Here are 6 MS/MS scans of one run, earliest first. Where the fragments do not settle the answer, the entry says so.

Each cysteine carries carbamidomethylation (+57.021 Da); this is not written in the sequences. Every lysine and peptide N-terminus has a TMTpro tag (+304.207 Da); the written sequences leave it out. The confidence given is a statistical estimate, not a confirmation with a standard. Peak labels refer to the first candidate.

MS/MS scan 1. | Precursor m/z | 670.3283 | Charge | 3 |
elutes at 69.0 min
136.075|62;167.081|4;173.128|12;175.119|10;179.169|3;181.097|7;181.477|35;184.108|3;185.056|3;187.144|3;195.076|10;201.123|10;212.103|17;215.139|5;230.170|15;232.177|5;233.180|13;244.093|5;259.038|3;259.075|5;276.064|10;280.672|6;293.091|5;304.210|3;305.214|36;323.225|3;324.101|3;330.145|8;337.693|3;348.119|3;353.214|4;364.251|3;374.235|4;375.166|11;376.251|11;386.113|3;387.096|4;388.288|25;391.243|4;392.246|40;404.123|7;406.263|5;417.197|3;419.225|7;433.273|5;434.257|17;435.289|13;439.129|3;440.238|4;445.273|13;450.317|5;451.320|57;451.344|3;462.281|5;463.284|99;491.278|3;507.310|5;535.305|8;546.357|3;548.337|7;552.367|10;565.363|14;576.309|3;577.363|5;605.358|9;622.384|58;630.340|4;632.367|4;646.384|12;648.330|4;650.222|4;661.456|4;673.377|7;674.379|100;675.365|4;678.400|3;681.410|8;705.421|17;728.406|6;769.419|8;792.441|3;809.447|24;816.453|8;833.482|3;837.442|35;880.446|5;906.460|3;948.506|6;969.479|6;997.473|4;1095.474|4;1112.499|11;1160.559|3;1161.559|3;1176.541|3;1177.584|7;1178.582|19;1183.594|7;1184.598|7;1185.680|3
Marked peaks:
y1 +K	451.320
y2 +N	565.363
y3 +G	622.384
y4 +M[Oxidation]	769.419
b1 +S	392.246
b2 +A	463.284
b4 +PN	674.379
b5 +Y	837.442
b6 +C	997.473
b7 +D	1112.499
y2-NH3	548.337
y3-NH3	605.358
y4-CH4SO	705.421
y5-CH4SO	833.482
y5-NH3	880.446
y6-CH4SO	948.506
b2-H2O	445.273
b7-NH3	1095.474
a1	364.251
a2	435.289
a4	646.384
a5	809.447
a6	969.479
int(PN-CO)	184.108
int(PN)	212.103
int(DQ)	244.093
int(CD)	276.064
int(YC)	324.101
int(PNY)	375.166
int(CDQ)	404.123
int(YCD)	439.129
int(PNYCD)	650.222
imm. Y	136.075
whole tag	305.214
Top hit: SAPNYCDQM[Oxidation]GNK (99%)
Chemical formula: C71[13C]14H135N19[15N]4O28S2
Explained intensity: 62%
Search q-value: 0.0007
Residues whose order the peaks leave open: P3-N4

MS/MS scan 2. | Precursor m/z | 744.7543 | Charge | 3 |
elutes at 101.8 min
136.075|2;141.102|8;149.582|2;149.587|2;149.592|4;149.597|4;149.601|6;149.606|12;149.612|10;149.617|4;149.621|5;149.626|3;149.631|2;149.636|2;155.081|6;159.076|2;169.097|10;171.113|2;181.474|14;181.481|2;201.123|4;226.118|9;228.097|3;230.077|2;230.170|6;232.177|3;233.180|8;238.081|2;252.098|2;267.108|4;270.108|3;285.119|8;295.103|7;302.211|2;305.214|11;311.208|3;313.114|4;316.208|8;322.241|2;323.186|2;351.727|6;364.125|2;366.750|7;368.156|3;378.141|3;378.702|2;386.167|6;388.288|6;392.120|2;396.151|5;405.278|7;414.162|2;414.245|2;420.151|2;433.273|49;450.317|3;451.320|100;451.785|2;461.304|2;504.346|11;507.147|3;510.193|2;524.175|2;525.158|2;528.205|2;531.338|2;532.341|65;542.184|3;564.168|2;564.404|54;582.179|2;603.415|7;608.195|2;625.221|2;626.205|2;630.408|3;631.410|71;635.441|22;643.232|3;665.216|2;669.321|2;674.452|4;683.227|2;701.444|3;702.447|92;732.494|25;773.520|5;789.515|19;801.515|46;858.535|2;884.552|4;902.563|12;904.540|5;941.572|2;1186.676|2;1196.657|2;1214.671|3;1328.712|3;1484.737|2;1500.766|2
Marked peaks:
y1 +K	451.320
y2 +L	564.404
y3 +A	635.441
y4 +P	732.494
y4++	366.750
y5 +G	789.515
y6 +D	904.540
b1 +Q	433.273
b2 +V	532.341
b3 +V	631.410
b4 +A	702.447
b5 +V	801.515
b6 +T	902.563
b10	1214.671
b11 +N	1328.712
b13 +DG	1500.766
b6-H2O	884.552
b7-H2O	941.572
b10-H2O	1196.657
a1	405.278
a2	504.346
a3	603.415
a4	674.452
a5	773.520
a10	1186.676
int(PA-CO)	141.102
int(GP)	155.081
int(TG)	159.076
int(PA)	169.097
int(VA)	171.113
int(VT)	201.123
int(GPA)	226.118
int(ND)	230.077
int(DGP)	270.108
int(T[Dehydrated]ND-H2O)	295.103
int(T[Dehydrated]ND)	313.114
whole tag	305.214
Top hit: QVVAVTGDGT[Dehydrated]NDGPALK (60%) or QVVAVTGD[Dehydrated]GTNDGPALK (30%)

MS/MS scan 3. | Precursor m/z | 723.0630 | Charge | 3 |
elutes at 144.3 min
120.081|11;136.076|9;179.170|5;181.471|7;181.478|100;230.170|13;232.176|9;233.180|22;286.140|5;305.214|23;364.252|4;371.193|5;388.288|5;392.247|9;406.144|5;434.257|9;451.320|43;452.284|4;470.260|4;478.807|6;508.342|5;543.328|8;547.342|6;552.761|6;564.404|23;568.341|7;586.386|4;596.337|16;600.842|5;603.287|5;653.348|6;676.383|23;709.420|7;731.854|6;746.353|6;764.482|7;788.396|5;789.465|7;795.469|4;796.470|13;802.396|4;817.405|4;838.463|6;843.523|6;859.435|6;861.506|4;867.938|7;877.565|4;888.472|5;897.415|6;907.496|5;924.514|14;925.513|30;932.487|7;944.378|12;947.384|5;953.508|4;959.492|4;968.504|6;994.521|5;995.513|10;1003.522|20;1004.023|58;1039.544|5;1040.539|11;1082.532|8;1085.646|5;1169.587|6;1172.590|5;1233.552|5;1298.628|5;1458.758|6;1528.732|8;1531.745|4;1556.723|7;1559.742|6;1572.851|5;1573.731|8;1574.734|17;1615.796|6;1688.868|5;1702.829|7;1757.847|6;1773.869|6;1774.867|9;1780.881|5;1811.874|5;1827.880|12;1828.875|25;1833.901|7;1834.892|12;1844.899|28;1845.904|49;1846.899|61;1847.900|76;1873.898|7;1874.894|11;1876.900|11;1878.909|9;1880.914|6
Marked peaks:
y1 +K	451.320
y2 +L	564.404
y7	1085.646
y7++	543.328
y8++ +D	600.842
y10 +EE	1458.758
y13++ +GFI	888.472
b1 +S	392.247
b3 +GF	596.337
b4 +I	709.420
b5 +E	838.463
b7 +ED	1082.532
b8 +E[Cation:Na]	1233.552
a1	364.252
a3	568.341
imm. F	120.081
whole tag	305.214
Top hit: SGFIEEDELGSILK + a sodium ion in place of a proton (+21.982 Da) (site open) (40%)

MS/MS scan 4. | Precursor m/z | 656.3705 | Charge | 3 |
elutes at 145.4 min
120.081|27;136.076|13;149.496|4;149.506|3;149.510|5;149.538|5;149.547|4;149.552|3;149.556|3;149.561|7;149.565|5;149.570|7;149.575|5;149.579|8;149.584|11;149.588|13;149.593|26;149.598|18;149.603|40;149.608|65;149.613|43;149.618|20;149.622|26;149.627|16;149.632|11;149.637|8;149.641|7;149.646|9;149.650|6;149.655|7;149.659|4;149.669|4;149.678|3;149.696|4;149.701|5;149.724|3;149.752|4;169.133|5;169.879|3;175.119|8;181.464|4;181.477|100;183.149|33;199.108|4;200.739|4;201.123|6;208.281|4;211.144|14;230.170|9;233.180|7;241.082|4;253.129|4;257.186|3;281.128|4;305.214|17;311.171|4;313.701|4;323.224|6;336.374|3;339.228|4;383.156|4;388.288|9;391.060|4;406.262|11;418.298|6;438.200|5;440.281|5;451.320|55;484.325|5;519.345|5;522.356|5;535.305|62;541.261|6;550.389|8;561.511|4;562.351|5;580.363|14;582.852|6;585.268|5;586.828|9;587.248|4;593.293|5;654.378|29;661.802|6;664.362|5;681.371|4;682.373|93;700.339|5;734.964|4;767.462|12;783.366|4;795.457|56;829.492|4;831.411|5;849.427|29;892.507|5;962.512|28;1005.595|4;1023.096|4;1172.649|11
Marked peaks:
y1 +K	451.320
y2 +E	580.363
y5 +D[Dehydrated]GD	849.427
y6 +L	962.512
y8 +PL	1172.649
y8++	586.828
b1 +T	406.262
b2 +E	535.305
b3 +F	682.373
b4 +I	795.457
b5 +P	892.507
b6 +L	1005.595
y2-H2O	562.351
y5-H2O	831.411
b3-H2O	664.362
a3	654.378
a4	767.462
int(LD[Dehydrated]GD)	383.156
int(PLLD[Dehydrated]GD)	593.293
imm. F	120.081
whole tag	305.214
Top hit: TEFIPLLD[Dehydrated]GDEK (45%) or TEFIPLLDGD[Dehydrated]EK (45%)

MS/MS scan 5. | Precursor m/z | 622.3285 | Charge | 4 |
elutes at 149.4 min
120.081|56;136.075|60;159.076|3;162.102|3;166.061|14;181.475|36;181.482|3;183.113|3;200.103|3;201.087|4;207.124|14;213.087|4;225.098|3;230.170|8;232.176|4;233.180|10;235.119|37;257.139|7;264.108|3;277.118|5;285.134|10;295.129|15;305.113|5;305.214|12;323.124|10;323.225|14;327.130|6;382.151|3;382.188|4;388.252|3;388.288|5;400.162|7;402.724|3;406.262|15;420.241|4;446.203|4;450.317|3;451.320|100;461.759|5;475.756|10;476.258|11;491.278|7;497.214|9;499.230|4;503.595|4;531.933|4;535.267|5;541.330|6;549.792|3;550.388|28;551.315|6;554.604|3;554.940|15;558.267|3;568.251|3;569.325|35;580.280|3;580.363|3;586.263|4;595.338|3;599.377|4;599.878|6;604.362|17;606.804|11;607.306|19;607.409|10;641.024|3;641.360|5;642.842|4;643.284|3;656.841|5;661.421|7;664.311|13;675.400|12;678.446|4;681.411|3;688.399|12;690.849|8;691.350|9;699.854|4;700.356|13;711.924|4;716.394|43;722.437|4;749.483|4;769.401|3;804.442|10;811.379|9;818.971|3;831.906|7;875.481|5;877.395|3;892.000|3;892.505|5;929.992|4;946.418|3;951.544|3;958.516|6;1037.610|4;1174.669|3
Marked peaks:
y1 +K	451.320
y2 +V	550.388
y3 +G	607.409
y4 +D	722.437
b1 +D	420.241
b2 +A	491.278
b3 +L	604.362
b4 +A	675.400
b5 +E	804.442
b6 +A	875.481
b7-H2O	958.516
whole tag	305.214
Top hit: DALAEATVQ[Deamidated]AAEM[Oxidation]AADGVK (90%)
Chemical formula: C93[13C]14H178N22[15N]4O38S
Explained intensity: 22%
Residues whose order the peaks leave open: T7-A15

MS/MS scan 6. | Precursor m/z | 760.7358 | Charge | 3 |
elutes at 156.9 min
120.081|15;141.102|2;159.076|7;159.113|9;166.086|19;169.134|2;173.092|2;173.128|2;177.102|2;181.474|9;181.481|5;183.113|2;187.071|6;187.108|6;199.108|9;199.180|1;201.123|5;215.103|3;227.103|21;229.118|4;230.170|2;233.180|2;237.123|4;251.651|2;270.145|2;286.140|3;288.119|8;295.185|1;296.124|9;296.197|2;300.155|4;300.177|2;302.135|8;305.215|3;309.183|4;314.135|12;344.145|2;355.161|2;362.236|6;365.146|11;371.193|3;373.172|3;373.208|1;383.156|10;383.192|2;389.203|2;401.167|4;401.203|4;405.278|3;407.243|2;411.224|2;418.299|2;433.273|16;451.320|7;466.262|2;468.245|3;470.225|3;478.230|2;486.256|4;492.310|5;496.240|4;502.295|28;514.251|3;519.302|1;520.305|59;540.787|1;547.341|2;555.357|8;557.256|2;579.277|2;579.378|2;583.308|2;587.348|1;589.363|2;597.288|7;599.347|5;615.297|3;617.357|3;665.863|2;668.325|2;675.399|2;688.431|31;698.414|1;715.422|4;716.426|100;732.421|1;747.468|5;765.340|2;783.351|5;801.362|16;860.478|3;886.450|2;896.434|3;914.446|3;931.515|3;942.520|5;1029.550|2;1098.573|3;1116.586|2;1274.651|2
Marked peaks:
y1 +F	166.086
y2 +A	237.123
b1 +G	362.236
b2 +A	433.273
b3 +S	520.305
b4 +P	617.357
b5 +V	716.426
b7 +PE	942.520
b8 +S	1029.550
b9 +S	1116.586
b3-H2O	502.295
b4-H2O	599.347
b5-H2O	698.414
b9-H2O	1098.573
a2	405.278
a3	492.310
a4	589.363
a5	688.431
int(AS)	159.076
int(SV-CO)	159.113
int(TA)	173.092
int(SL-CO)	173.128
int(SL-H2O)	183.113
int(AD)	187.071
int(SV)	187.108
int(PE-CO)	199.108
int(SL)	201.123
int(VD)	215.103
int(PE)	227.103
int(DL)	229.118
int(VDA)	286.140
int(TAD)	288.119
int(PES-H2O)	296.124
int(ADL)	300.155
int(SVD)	302.135
int(PES)	314.135
int(SVDA)	373.172
int(SLTA)	373.208
int(SSLT)	389.203
int(PESS)	401.167
int(LTAD)	401.203
int(PESSL)	514.251
int(PVPESS)	597.288
int(PESSLT)	615.297
imm. F	120.081
whole tag	305.215
Top hit: GASPVPESSLTADLLSVDAF (99%)
Chemical formula: C95[13C]7H163N21[15N]2O35
Explained intensity: 73%
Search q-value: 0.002
Residues whose order the peaks leave open: P6-E7, L10-D18

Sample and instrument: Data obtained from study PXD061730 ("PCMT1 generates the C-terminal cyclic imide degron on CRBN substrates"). Organisms in this study: Homo sapiens and Mus musculus. Proteolysis: trypsin. Setup: Orbitrap Eclipse, HCD.